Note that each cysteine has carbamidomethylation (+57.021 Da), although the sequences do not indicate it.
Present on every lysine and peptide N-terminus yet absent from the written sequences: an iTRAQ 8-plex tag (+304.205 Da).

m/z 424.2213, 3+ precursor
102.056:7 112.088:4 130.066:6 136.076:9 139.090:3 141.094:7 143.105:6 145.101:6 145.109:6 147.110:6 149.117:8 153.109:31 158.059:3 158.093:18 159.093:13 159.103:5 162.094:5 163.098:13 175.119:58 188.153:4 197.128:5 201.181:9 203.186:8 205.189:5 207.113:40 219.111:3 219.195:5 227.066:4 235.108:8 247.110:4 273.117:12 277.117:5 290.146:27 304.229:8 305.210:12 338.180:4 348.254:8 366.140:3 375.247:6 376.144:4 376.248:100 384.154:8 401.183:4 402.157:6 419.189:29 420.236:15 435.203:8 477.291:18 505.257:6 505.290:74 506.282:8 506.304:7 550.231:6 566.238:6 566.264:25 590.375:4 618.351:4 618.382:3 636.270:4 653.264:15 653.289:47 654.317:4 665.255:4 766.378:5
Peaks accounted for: imm E (102.056); imm R-NH3 (112.088); y1-NH3 (158.093); y1 (175.119); int. SF-CO (207.113); int. SF (235.108); y2-NH3 (273.117); int. FE (277.117); y2 (290.146); a1 (348.254); b1 (376.248); y3-H2O (401.183); y3-NH3 (402.157); y3 (419.189); a2 (477.291); b2 (505.290); y4 (566.264); a3 (590.375); b3 (618.382); y5-NH3 (636.270); y5 (653.289); y6 (766.378)
Best match: AEISFEDR
How sure: firm
Runners-up: none in contention
Mods: only the fixed ones; Molecular formula: C48[13C]7H87N14[15N]O19; Monoisotopic mass: 1269.6508 Da; Precursor mass error: -6.8 ppm; Explained intensity: 63%; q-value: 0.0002; Precursor neutral mass: 1269.642 Da

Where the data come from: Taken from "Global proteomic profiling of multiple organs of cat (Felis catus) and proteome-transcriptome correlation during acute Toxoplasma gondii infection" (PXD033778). The origin of the sample is Felis catus. The peptides come from proteins digested with trypsin. Run on TripleTOF 5600.